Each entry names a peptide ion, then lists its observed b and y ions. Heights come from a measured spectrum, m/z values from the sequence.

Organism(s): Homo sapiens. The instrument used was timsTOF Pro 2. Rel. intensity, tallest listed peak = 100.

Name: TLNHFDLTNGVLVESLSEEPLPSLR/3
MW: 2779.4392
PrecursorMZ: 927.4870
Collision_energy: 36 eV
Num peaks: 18
472.288 100 y4
557.270 62 b10++
606.804 47 b11++
663.346 70 b12++
682.425 77 y6
712.880 67 b13++
777.402 68 b14++
784.930 36 y14++
811.467 33 y7
940.510 54 y8
985.497 62 b18++
1027.542 53 y9
1050.018 55 b19++
1140.626 53 y10
1212.601 65 b11
1227.658 43 y11
1325.685 29 b12
1455.769 14 y13

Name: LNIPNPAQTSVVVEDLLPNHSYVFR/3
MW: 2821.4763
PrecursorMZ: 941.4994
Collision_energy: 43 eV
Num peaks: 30
228.134 64 b2
341.218 67 b3
438.271 79 b4
510.257 77 y8++
552.314 76 b5
584.319 41 y4
623.341 41 y10++
671.351 56 y5
720.404 51 b7
745.375 41 y12++
794.910 71 y13++
844.444 59 y14++
848.462 79 b8
893.978 100 y15++
922.453 46 y7
949.510 29 b9
988.018 88 y17++
1019.506 76 y8
1036.542 45 b10
1052.047 78 y18++
1087.566 56 y19++
1132.590 53 y9
1136.092 74 y20++
1193.114 78 y21++
1241.640 74 y22++
1245.674 19 y10
1298.182 51 y23++
1333.747 34 b13
1360.701 21 y11
1489.743 53 y12

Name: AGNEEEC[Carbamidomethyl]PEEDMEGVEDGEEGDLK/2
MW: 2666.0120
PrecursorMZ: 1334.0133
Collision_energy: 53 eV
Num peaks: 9
432.245 88 y4
501.194 11 b5
747.352 90 y7
790.267 86 b7
887.320 45 b8
991.421 43 y9
1090.490 56 y10
1276.554 100 y12
1577.537 56 b14

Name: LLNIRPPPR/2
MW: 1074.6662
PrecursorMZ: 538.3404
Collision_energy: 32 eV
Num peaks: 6
341.218 48 b3
369.224 61 y3
466.277 100 y4
610.404 52 b5
849.505 23 y7
901.562 57 b8

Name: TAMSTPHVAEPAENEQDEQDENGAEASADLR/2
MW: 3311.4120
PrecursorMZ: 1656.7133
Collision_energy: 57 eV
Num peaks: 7
288.203 100 y2
726.324 51 b7
832.416 71 y8
896.429 74 b9
1025.472 78 b10
1247.550 86 y12
1375.608 55 y13

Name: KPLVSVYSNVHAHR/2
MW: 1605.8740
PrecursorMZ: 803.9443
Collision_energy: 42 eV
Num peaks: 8
438.307 54 b4
525.340 19 b5
624.408 59 b6
787.471 100 b7
820.417 60 y7
983.481 63 y8
1169.581 81 y10
1268.649 80 y11